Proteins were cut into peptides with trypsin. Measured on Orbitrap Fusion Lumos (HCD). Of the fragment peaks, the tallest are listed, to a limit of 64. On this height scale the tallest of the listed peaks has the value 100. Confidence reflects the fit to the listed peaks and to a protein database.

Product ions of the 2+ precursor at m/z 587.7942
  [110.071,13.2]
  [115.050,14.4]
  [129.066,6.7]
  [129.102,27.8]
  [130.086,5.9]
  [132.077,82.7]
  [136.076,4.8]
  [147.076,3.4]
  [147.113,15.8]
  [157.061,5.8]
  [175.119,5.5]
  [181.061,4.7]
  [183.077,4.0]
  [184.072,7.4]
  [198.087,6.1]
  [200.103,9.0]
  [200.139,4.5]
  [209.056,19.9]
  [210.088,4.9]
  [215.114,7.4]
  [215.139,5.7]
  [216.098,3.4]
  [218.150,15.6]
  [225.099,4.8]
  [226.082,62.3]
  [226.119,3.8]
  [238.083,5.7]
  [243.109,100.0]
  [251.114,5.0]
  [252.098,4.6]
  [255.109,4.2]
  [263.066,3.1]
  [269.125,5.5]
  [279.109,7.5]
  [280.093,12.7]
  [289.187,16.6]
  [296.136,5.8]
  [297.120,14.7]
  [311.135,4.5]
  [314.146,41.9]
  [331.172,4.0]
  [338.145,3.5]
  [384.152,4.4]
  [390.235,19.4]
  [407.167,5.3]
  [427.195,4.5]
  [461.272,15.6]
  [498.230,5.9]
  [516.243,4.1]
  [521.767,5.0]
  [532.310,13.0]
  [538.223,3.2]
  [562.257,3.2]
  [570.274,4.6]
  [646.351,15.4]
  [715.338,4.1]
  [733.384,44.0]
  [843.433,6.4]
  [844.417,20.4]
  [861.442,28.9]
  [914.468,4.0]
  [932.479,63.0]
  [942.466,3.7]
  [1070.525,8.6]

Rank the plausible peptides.
  NQAQSNAATAAK, 99%

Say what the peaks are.
147.113 [y1]; 218.150 [y2]; 289.187 [y3]; 390.235 [y4]; 461.272 [y5]; 532.310 [y6]; 646.351 [y7]; 733.384 [y8]; 861.442 [y9]; 932.479 [y10]; 243.109 [b2]; 314.146 [b3]; 129.102 [y1-H2O]; 130.086 [y1-NH3]; 200.139 [y2-H2O]; 843.433 [y9-H2O]; 844.417 [y9-NH3]; 914.468 [y10-H2O]; 521.767 [y11-H2O^2]; 225.099 [b2-H2O]; 226.082 [b2-NH3]; 296.136 [b3-H2O]; 297.120 [b3-NH3]; 215.114 [a2]; 198.087 [internal QS-H2O]; 200.103 [internal QA]; 216.098 [internal QS]

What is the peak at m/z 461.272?
You are looking at y5 at m/z 461.272, which corresponds to the last 5 residues (ATAAK), charge 1+.

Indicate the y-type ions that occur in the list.
y1, y2, y3, y4, y5, y6, y7, y8, y9 and y10.

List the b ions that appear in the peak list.
b2 and b3.

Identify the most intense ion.
Identity of m/z 243.109: b2 - the first 2 residues (NQ), charge 1+.